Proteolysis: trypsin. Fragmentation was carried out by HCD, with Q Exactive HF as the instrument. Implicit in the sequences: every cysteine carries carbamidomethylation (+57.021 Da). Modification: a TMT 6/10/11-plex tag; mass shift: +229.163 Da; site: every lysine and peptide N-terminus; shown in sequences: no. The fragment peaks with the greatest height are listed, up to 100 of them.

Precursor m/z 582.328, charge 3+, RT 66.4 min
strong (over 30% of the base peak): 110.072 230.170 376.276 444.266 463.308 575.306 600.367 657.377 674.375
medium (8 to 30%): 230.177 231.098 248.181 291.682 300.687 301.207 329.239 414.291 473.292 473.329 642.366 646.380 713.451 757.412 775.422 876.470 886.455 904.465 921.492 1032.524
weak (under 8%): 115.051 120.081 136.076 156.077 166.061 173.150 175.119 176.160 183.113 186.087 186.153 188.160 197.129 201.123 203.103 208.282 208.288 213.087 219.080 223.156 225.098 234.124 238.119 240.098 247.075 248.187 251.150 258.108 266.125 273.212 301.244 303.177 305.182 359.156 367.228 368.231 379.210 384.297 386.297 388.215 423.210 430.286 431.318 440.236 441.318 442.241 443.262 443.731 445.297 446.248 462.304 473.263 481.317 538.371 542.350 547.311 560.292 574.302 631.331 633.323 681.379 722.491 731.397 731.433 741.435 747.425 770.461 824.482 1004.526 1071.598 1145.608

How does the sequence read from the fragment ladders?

Neutral precursor mass: 1743.962 Da, from m/z 582.328 at charge 3+.

The y ladder begins at 19.018 (water plus a proton) and is read from the C-terminus:
y1 376.276: +357.258 = K(+229.16)
y2 463.308: +87.032 = S
y3 600.367: +137.059 = H
y4 713.451: +113.084 = L/I
y ion 1071.598: +358.147 = residues not identified by this step
Remainder from the last y ion to MH+: 673.37 = residues not identified by this step

b series, N-terminal end first, starting from the mass of a proton (1.007):
b1 329.239: +328.232 = V with the terminal +229.16
b2 444.266: +115.027 = D
b3 575.306: +131.040 = M
b4 674.375: +99.069 = V
b5 775.422: +101.047 = T
b6 904.465: +129.043 = E
b7 1032.524: +128.059 = Q
b8 1145.608: +113.084 = L/I
Step from the last b ion to MH+ less water: 581.35 = residues not identified by this step

Assigned peptide VDMVTEQLHSK, theoretical mass 1743.960 Da. Telling L from I takes more than these masses.

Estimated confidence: high
Ion assignments:
110.07  imm H
183.11  internal VT-H2O
201.12  internal VT
203.10  internal TE-CO
213.09  internal TE-H2O
219.08  internal DM-CO
223.16  internal LH-CO
225.10  internal HS
230.17  tag ion
231.10  internal TE
240.10  internal EQ-H2O
247.08  internal DM
251.15  internal LH
258.11  internal EQ
291.68  y3-H2O²⁺
300.69  y3²⁺
301.24  a1
329.24  b1
359.16  internal TEQ
376.28  y1
379.21  internal QLH
444.27  b2
445.30  y2-H2O
463.31  y2
547.31  a3
575.31  b3
600.37  y3
633.32  b9-NH3²⁺
646.38  a4
674.38  b4
713.45  y4
747.43  a5
757.41  b5-H2O
775.42  b5
824.48  y5-NH3
876.47  a6
886.46  b6-H2O
904.47  b6
1004.53  a7
1032.52  b7
1071.60  y7
1145.61  b8